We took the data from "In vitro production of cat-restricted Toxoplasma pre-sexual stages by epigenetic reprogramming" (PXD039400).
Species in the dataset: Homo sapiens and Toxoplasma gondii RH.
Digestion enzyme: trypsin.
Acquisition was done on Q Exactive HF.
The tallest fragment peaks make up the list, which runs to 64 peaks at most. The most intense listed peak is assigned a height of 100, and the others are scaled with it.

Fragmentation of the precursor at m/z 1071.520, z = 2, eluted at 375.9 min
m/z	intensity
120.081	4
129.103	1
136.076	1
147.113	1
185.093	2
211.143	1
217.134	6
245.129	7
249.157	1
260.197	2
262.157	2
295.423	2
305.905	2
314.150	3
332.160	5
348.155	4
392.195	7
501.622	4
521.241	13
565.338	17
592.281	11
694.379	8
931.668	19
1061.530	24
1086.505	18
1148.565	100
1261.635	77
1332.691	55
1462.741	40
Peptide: AMSPFFEALSGFYEGTFLK
Confidence: 90%
PTMs: none | Calculated mass: 2141.0180 Da | Matched intensity: 79% | Backbone bonds with an ion: 8 of 18 | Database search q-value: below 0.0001 | Protein: Thioredoxin domain-containing protein (BN1205_086390, B9Q1X5) | Location: 116-134 | Taxon: Toxoplasma gondii | Observed mass: 2141.025 Da
Annotated peaks: 120.081 F immonium, 129.103 y1-H2O, 136.076 Y immonium, 147.113 y1, 185.093 internal SP, 217.134 internal PF-CO, 245.129 internal PF, 260.197 y2, 314.150 internal SPF-H2O, 332.160 internal SPF, 348.155 internal FEA, 392.195 internal PFF, 521.241 internal PFFE, 565.338 y5, 592.281 internal PFFEA, 694.379 y6, 1061.530 y9, 1148.565 y10, 1261.635 y11, 1332.691 y12